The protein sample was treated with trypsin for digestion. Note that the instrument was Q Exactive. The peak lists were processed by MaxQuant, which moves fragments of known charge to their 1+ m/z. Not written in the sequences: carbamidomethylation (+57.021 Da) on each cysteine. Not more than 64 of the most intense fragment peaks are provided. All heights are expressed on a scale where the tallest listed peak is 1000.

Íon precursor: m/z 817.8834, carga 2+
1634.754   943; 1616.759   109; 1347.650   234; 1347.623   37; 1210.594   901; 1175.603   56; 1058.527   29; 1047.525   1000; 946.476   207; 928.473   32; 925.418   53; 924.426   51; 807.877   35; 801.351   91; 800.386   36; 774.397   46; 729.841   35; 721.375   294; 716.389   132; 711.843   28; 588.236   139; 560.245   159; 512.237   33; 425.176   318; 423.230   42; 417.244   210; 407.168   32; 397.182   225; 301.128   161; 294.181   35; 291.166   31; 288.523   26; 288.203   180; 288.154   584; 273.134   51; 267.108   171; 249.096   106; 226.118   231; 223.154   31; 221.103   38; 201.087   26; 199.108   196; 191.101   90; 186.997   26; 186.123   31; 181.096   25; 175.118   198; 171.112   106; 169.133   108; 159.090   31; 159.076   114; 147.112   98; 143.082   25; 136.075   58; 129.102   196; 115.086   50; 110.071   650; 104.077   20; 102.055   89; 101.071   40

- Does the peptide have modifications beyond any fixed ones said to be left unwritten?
  None.

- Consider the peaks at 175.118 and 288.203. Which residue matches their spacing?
  It works out to 113.085, which fits leucine or isoleucine (L/I) (residue mass 113.084).

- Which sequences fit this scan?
  SAEHYTETALDEIR
Certainty: 99%
Also possible: n/a

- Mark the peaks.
  imm(E) = 102.055, imm(H) = 110.071, imm(Y) = 136.075, b2 = 159.076, y1 = 175.118, int. AE = 201.087, int. EH-H2O = 249.096, int. EH = 267.108, int. HY-CO = 273.134, y2 = 288.203, int. HY = 301.128, a4 = 397.182, b4-H2O = 407.168, y3 = 417.244, b4 = 425.176, a5 = 560.245, b5 = 588.236, y6 = 716.389, y12-H2O^2 = 729.841, y8-H2O = 928.473, y8 = 946.476, y9 = 1047.525, y10 = 1210.594, y11 = 1347.650, parent = 1634.754